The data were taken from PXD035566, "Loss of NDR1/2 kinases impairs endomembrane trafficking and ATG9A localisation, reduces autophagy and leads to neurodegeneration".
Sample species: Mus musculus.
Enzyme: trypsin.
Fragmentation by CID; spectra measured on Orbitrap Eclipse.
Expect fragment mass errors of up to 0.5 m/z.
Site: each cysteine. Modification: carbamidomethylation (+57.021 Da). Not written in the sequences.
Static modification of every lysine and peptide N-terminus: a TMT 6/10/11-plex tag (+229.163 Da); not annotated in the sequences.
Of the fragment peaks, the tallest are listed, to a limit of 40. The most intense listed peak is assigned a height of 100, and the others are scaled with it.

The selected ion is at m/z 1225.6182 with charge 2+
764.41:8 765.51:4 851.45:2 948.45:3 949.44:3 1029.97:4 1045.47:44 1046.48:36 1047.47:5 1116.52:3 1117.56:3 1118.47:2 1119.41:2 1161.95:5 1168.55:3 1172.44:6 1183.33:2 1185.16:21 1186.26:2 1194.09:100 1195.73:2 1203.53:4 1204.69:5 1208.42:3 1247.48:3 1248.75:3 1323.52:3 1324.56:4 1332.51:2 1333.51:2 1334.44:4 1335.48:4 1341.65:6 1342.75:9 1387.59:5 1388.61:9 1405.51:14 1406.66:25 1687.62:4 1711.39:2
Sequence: SYLM[+15.9949]TNYESAPPSPQYK
How sure: strong, 90%
Theoretical neutral mass: 2449.2241 Da
Mass error: -0.9 ppm
Explained intensity: 41%
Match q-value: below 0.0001
Neutral mass: 2449.222 Da
Identified fragments:
764.41 8 y4
765.51 4 y4 M+1
851.45 2 y5
948.45 3 y6
949.44 3 n/a
1029.97 4 n/a
1045.47 44 y7
1046.48 36 y7 M+1
1047.47 5 n/a
1116.52 3 y8
1117.56 3 y8 M+1
1118.47 2 b7
1119.41 2 n/a
1161.95 5 n/a
1168.55 3 n/a
1172.44 6 n/a
1183.33 2 n/a
1185.16 21 n/a
1186.26 2 n/a
1194.09 100 n/a
1195.73 2 n/a
1203.53 4 y9
1204.69 5 n/a
1208.42 3 n/a
1247.48 3 b8
1248.75 3 n/a
1323.52 3 n/a
1324.56 4 n/a
1332.51 2 y10
1333.51 2 y10 M+1
1334.44 4 b9
1335.48 4 b9 M+1
1341.65 6 n/a
1342.75 9 n/a
1387.59 5 b10-H2O
1388.61 9 b10-NH3
1405.51 14 b10
1406.66 25 n/a
1687.62 4 n/a
1711.39 2 n/a